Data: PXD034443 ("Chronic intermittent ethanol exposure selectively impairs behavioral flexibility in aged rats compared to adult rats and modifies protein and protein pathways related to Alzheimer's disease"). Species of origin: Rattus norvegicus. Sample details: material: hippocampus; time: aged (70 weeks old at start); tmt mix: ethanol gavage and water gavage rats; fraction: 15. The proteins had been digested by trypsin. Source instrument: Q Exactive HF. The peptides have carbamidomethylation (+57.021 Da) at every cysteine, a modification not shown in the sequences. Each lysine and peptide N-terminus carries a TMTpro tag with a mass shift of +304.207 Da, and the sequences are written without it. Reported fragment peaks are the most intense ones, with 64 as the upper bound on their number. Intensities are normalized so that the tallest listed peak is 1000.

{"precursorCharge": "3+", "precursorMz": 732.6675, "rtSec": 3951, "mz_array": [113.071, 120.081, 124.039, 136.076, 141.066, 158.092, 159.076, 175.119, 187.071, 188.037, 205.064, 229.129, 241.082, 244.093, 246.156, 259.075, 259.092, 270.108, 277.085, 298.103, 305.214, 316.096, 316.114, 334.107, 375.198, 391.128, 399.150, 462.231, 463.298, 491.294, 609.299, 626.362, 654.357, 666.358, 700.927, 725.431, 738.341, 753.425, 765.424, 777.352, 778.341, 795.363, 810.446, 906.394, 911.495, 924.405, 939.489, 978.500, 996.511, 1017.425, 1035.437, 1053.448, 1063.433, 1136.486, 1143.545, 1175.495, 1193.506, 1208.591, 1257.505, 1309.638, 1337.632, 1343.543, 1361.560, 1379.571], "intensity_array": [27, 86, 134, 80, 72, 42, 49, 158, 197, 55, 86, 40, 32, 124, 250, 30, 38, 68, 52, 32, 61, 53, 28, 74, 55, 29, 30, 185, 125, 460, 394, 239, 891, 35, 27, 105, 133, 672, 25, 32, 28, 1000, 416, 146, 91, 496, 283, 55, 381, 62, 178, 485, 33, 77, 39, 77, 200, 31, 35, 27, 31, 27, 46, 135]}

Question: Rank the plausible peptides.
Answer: WYVGEGM(ox)EEGEFSEAR
Match probability: 99%

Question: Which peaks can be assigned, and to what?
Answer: 795.36 y7, 654.36 b2, 753.43 b3, 924.41 y8, 1053.45 y9, 491.29 b1, 810.45 b4, 609.30 y5, 996.51 b6, 939.49 b5, 246.16 y2, 626.36 a2, 1193.51 y11-CH4SO, 187.07 GE internal, 462.23 y4, 1035.44 y9-H2O, 175.12 y1, 906.39 y8-H2O, 1379.57 y13-CH4SO, 738.34 y6, 463.30 a1, 244.09 GEG internal, 725.43 a3, 911.50 a5, 120.08 immonium F, 205.06 GM(ox) internal, 136.08 immonium Y, 1136.49 y10-CH4SO, 334.11 EGM(ox) internal, 305.21 cleaved tag, 375.20 y3, 978.50 b6-H2O, 316.10 EGM(ox)-H2O internal, 277.09 M(ox)E internal, 159.08 GE-CO internal, 158.09 y1-NH3, 229.13 y2-NH3, 1143.55 b7, 259.09 EE internal, 1257.51 y11, 777.35 y7-H2O, 298.10 EEG-H2O internal, 241.08 EE-H2O internal, 1337.63 b9-CH4SO, 1208.59 b8-CH4SO, 259.08 M(ox)E-H2O internal, 391.13 GEGM(ox) internal, 316.11 EEG internal, 778.34 y7-NH3

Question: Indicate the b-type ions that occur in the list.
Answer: b1, b2, b3, b4, b5, b6 and b7.